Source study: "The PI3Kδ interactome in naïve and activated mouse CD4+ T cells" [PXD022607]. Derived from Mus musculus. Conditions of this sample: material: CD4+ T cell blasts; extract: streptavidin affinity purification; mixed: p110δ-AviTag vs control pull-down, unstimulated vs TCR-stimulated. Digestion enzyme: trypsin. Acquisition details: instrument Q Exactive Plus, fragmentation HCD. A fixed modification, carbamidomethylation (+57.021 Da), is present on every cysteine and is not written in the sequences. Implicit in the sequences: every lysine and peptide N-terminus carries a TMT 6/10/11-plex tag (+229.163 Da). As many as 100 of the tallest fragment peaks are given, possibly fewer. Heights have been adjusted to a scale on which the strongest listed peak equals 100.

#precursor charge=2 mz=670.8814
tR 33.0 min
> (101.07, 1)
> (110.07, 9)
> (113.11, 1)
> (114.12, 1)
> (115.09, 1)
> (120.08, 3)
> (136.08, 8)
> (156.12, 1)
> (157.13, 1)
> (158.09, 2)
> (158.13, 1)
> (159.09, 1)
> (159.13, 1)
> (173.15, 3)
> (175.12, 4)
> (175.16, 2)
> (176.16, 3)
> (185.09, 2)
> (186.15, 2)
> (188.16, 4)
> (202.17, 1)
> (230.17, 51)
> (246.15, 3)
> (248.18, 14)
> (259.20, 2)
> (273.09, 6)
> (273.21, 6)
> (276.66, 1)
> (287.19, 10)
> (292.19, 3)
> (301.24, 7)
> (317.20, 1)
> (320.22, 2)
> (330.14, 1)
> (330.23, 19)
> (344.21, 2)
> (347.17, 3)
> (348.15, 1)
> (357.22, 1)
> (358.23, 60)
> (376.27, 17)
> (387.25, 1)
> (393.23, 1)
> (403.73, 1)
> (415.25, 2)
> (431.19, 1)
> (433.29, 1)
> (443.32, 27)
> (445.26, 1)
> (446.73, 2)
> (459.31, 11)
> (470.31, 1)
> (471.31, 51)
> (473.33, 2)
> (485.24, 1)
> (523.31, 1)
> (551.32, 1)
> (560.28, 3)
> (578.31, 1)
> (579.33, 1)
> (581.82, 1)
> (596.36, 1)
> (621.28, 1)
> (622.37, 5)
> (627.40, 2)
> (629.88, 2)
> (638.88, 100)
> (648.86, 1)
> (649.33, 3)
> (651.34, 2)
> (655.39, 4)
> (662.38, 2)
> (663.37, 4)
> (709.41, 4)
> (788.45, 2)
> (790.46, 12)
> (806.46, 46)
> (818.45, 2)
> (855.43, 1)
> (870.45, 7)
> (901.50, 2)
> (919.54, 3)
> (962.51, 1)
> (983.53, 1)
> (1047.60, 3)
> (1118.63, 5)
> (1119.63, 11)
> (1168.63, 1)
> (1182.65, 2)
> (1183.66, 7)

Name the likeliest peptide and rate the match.
#1 GAIPSYM(+15.99)K 99%

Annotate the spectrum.
p-CH4SO++ (638.88), b2 (358.23), b3 (471.31), tag ion (230.17), y5-CH4SO (806.46), a3 (443.32), a2 (330.23), y1 (376.27), a6 (790.46), y2-CH4SO (459.31), b1 (287.19), Y immonium (136.08), y5 (870.45), y3-CH4SO (622.37), y4-CH4SO (709.41), b5 (655.39), y6-CH4SO (919.54), b6 (818.45), a1 (259.20), b7-CH4SO (901.50), a5 (627.40), int(PSY-H2O) (330.14), int(PSY) (348.15), y2 (523.31)

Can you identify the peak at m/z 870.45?
Assignment for m/z 870.45: y5, i.e. the last 5 residues (PSYMK), charge 1+.

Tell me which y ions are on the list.
y1, y2 and y5.

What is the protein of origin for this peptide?
Serine/threonine-protein kinase 38 (Stk38, Q91VJ4), residues 455 to 462.